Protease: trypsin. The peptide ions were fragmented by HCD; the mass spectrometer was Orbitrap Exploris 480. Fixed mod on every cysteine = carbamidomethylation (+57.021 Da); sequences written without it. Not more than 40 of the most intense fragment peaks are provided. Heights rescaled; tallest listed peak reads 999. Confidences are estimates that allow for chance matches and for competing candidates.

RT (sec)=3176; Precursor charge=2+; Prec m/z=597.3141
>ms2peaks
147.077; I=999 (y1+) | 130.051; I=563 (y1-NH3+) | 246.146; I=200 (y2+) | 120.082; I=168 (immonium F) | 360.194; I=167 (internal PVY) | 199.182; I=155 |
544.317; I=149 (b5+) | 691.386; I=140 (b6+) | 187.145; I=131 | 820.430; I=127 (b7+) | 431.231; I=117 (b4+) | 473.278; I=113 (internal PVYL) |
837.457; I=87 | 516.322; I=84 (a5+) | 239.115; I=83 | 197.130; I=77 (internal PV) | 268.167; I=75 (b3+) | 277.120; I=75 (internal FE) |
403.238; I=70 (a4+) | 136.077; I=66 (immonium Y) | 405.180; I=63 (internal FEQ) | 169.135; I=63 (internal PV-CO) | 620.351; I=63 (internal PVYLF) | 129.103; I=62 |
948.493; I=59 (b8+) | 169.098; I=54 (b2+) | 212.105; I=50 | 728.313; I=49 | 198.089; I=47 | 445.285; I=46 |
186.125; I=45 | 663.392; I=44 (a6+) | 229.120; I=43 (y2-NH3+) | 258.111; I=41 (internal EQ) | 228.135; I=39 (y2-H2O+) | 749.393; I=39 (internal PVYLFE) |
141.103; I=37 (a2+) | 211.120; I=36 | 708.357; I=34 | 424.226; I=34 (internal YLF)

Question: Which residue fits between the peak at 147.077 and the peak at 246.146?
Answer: Delta = 99.069; match: valine (V) (residue mass 99.068).

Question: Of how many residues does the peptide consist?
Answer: Residue count: 10.

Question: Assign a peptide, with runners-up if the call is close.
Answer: APVYLFEQVQ
Assignment confidence: 99%

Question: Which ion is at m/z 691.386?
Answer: m/z 691.386: b6+, the first 6 residues (APVYLF), charge 1+.